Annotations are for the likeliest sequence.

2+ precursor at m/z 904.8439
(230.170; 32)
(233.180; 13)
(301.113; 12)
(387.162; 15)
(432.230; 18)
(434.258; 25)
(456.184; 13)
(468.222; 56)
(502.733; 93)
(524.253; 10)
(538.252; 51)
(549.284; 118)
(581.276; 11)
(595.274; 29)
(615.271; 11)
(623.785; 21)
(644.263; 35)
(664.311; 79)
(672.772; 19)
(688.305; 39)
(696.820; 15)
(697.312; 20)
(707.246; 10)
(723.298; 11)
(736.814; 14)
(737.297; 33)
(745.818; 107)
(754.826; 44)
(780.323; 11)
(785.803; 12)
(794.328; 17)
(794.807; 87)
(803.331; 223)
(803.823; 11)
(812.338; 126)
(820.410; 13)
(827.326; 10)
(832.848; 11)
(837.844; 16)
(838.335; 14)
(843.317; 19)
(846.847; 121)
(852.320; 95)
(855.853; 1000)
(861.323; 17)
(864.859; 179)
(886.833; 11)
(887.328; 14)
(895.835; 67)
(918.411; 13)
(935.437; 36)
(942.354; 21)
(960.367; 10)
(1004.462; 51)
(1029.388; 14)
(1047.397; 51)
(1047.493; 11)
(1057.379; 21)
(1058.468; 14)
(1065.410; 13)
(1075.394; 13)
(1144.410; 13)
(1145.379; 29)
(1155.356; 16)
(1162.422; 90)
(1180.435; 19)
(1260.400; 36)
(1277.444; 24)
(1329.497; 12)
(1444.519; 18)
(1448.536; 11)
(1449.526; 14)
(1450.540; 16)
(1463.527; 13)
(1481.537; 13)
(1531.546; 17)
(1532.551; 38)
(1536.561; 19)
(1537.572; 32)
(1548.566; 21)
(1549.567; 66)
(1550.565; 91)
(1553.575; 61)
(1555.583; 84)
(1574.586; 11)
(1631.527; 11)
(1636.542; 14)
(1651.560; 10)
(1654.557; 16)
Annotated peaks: 855.853 = precursor-H3PO4 2+; 803.331 = b12-H3PO4 2+; 549.284 = b2; 745.818 = b11-H3PO4 2+; 852.320 = b12 2+; 502.733 = b6-H3PO4 2+; 1162.422 = y11-H3PO4; 794.807 = b11 2+; 664.311 = b3; 895.835 = precursor-H2O 2+; 538.252 = b7-H3PO4 2+; 1047.397 = y10-H3PO4; 1004.462 = b6-H3PO4; 688.305 = b10-H3PO4 2+; 935.437 = b5; 1260.400 = y11; 644.263 = b8 2+; 737.297 = b10 2+; 1145.379 = y10; 595.274 = b8-H3PO4 2+; 434.258 = b1; 1277.444 = y12-H3PO4; 623.785 = b9-H3PO4 2+; 843.317 = b12-H2O 2+; 672.772 = b9 2+; 387.162 = DDR internal; 918.411 = b5-NH3; 820.410 = b4; 301.113 = NGE internal; 785.803 = b11-H2O 2+; 707.246 = y7
Likeliest peptide: (+304.21)-EDDRDS(+79.97)ANGEDDS
Confidence: 0.99
Molecular formula: C59[13C]7H103N18[15N]2O37P
Theoretical neutral mass: 1807.6706 Da
Precursor error: +1.5 ppm
Source protein: Heterogeneous nuclear ribonucleoproteins C1/C2 (HNRNPC, P07910)
Protein's organism: Homo sapiens
Order taken from the database: A7-N8

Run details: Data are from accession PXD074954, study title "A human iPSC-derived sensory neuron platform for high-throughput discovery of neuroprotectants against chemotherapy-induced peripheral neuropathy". The sample derives from Homo sapiens. Conditions of this sample: run type: fraction series; extract: Fe-NTA phosphopeptide enrichment; fraction: 3. Protein digestion was performed with trypsin. Instrument used: Orbitrap Ascend. Fragmentation used: HCD.